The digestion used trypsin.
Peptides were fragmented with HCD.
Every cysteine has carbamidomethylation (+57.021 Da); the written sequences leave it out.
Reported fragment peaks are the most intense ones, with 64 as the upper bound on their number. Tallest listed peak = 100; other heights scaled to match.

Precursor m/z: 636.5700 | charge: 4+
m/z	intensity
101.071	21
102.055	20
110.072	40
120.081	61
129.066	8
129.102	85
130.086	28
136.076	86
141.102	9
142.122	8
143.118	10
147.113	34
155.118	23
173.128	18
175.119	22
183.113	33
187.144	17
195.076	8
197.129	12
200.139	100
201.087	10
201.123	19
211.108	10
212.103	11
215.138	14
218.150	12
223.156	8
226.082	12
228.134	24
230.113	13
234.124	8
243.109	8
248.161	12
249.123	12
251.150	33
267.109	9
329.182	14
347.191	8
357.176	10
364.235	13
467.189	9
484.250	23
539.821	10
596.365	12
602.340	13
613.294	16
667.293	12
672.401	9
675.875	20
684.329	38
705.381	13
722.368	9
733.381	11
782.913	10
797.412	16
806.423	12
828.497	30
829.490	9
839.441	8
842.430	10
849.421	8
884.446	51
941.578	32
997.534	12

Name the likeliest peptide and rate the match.
NLENTQNQIKAEYISLAEHEAK [90%]

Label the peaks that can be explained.
immonium Q (101.071), immonium E (102.055), immonium H (110.072), y(1)-H2O (129.102), y(1)-NH3 (130.086), immonium Y (136.076), y(1) (147.113), a(2) (200.139), int(AE) (201.087), y(2)-NH3 (201.123), b(2)-NH3 (211.108), int(TQ-H2O) (212.103), y(2) (218.150), b(2) (228.134), int(TQ) (230.113), int(QN) (243.109), int(EH) (267.109), a(3) (329.182), y(3) (347.191), b(3) (357.176), int(AEHE) (467.189), y(4) (484.250), y(5) (613.294), y(6) (684.329), y(7) (797.412), y(8) (884.446), y(9) (997.534)

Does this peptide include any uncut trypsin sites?
The sequence shows 1: after K10.

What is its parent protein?
Uveal autoantigen with coiled-coil domains and ankyrin repeats (UACA, Q9BZF9), residues 910 to 931.

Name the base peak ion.
It is a(2) at m/z 200.139: the first 2 residues (NL), charge 1+, minus CO.